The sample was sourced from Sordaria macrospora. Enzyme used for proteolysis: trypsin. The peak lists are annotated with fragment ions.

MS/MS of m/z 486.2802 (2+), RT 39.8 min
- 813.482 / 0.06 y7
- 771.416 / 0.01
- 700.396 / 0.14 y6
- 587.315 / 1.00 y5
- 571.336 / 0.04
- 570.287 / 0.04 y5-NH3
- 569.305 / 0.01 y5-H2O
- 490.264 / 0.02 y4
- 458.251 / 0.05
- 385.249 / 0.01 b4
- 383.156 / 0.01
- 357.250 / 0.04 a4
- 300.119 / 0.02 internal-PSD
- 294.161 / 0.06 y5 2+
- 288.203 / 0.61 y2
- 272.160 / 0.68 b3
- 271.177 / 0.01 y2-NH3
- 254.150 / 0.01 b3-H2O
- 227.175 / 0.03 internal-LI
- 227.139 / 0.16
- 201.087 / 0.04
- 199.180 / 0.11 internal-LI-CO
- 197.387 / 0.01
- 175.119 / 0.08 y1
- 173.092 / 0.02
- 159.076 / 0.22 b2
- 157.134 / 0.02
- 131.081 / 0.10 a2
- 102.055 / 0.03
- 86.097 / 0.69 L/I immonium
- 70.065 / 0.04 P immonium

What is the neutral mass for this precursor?
970.546 Da, found by subtracting 1.00728 from the m/z and multiplying the difference by 2.

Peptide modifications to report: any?
None to report.

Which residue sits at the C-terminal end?
Residue: arginine (R).

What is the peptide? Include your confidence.
SALIPSDIR [high]

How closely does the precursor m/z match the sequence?
That is an error of +1.1 ppm, since the calculated m/z is 486.2796.

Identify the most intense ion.
At m/z 587.315: y5, corresponding to the last 5 residues (PSDIR), charge 1+.